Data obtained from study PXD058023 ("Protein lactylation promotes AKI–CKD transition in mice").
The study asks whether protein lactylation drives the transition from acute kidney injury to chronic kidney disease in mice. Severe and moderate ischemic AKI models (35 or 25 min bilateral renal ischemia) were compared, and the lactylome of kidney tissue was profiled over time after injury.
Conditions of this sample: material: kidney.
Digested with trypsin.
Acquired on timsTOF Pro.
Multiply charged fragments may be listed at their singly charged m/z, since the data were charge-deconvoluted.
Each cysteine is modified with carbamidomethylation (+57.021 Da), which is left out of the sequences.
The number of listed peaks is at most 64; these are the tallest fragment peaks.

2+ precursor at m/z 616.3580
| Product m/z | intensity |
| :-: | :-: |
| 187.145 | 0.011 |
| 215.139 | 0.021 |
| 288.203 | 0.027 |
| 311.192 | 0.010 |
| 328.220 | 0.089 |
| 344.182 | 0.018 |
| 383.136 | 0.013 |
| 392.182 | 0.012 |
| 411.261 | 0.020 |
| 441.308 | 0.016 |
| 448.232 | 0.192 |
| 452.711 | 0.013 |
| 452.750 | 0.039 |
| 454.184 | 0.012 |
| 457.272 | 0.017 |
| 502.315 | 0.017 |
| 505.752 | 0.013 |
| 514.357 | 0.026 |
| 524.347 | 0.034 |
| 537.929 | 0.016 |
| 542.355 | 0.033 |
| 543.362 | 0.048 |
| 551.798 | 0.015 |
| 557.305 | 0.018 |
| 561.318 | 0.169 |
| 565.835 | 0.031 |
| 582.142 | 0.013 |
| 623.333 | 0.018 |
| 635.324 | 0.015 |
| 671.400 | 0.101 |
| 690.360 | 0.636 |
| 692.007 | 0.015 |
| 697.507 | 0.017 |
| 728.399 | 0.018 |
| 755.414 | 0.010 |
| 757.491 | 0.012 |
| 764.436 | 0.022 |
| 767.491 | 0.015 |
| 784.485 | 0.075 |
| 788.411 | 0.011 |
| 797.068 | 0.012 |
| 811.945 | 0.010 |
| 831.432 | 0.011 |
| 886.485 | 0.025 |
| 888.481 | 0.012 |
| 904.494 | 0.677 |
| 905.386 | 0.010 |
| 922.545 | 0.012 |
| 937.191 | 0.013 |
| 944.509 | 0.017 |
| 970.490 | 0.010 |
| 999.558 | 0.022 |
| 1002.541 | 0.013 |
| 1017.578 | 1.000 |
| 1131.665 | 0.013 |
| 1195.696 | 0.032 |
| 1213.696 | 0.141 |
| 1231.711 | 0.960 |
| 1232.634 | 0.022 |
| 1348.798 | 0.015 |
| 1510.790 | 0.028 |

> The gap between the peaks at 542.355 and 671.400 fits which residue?
The residue mass of glutamate (E) is 129.043, which matches the gap of 129.045.

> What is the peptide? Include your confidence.
TLLK[+86.0368]EICLR
Match probability: 90%
Other candidates: -

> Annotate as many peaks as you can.
288.203: y2+, 448.232: y3+, 561.318: y4+, 690.360: y5+, 904.494: y6+, 452.750: y6++, 1017.578: y7+, 565.835: y8++, 215.139: b2+, 328.220: b3+, 542.355: b4+, 671.400: b5+, 784.485: b6+, 944.509: b7+, 886.485: y6-H2O+, 999.558: y7-H2O+, 524.347: b4-H2O+, 187.145: a2+, 514.357: a4+, 1231.711: p+, 344.182: int K[+86.0368]E, 441.308: int LLK[+86.0368]